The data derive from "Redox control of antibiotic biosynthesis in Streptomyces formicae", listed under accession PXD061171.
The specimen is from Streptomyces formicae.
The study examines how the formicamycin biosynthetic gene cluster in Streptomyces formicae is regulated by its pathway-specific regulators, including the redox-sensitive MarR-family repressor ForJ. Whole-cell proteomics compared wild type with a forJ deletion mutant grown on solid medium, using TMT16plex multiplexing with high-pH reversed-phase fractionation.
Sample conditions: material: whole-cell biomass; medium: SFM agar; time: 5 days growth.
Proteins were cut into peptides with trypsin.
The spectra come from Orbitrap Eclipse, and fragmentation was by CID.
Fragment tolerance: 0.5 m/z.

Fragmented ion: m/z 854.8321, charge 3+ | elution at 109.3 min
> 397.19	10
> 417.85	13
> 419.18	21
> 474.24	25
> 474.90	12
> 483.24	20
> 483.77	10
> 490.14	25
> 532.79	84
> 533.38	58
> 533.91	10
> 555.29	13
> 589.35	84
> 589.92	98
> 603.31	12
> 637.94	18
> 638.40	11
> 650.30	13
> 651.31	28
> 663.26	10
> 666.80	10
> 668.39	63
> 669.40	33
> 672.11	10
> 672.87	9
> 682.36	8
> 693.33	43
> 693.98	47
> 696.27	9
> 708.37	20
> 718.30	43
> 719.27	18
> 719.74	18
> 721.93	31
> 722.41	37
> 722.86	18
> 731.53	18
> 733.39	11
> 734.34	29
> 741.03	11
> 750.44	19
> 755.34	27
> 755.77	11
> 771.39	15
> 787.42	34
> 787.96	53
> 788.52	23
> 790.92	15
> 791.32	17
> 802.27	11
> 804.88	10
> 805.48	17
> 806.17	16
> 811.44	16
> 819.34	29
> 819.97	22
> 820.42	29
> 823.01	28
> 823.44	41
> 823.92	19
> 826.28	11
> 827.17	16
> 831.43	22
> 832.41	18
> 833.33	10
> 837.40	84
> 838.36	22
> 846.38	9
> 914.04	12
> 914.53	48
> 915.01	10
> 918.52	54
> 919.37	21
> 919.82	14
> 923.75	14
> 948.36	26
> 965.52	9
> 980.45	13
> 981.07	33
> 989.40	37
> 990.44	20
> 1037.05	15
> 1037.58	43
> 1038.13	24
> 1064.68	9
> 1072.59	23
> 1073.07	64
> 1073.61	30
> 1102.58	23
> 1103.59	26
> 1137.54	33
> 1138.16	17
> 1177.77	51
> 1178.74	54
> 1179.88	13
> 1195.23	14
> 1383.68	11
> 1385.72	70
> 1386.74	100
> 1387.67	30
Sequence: (+304.21)-HLLPSIVIPSVLASLDLAEDR (confidence 99%)
Modifications: a TMTpro tag on the N-terminus | Intensity explained: 39% | Bonds covered: 15 of 20 | Source protein: Transcriptional regulator, TetR family (KY5_6526c, A0A291QJ81) | Protein's organism: Streptomyces formicae | Precursor neutral mass: 2561.474 Da | Residues whose order the peaks leave open: H1-L2, P4-I6, S10-V11, D20-R21
Assignments: 419.18 -> y3; 490.14 -> y4; 603.31 -> y5; 718.30 -> y6; 831.43 -> y7; 918.52 -> y8; 989.40 -> y9; 1102.58 -> y10; 1385.72 -> y13; 693.33 -> y13 2+; 555.29 -> b2; 668.39 -> b3; 965.52 -> b6; 1064.68 -> b7; 532.79 -> b7 2+; 1177.77 -> b8; 589.35 -> b8 2+; 637.94 -> b9 2+; 787.96 -> b12 2+; 823.44 -> b13 2+; 981.07 -> b16 2+; 1037.58 -> b17 2+; 1073.07 -> b18 2+; 1137.54 -> b19 2+; 669.40 -> b3 iso1; 719.27 -> y6 iso1; 919.37 -> y8 iso1; 990.44 -> y9 iso1